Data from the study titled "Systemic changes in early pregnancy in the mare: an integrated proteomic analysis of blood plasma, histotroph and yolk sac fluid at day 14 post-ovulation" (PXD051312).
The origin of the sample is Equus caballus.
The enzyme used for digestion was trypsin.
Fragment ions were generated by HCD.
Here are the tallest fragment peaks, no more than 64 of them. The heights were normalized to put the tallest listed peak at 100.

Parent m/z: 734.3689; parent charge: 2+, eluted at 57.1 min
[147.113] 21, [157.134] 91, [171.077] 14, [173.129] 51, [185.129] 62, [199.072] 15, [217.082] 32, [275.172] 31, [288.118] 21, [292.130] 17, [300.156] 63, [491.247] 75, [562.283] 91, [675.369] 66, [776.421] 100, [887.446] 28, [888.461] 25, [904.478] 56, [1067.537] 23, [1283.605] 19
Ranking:
1) LADTYQTLASEGAK (confidence 99%)
Chemical formula: C63H102N16O24 | Matched intensity: 90% | Bond coverage: 10 of 13 | Precursor neutral mass: 1466.723 Da | Order not fixed by the main ion series: L1-A2, S10-E11, G12-A13
Peaks accounted for: y1 at 147.113 | a2 at 157.134 | b2 at 185.129 | internal DT-H2O at 199.072 | internal DT at 217.082 | y3 at 275.172 | internal ADT at 288.118 | internal YQ at 292.130 | b3 at 300.156 | y5 at 491.247 | y6 at 562.283 | y7 at 675.369 | y8 at 776.421 | y9-NH3 at 887.446 | y9 at 904.478 | y10 at 1067.537 | y12 at 1283.605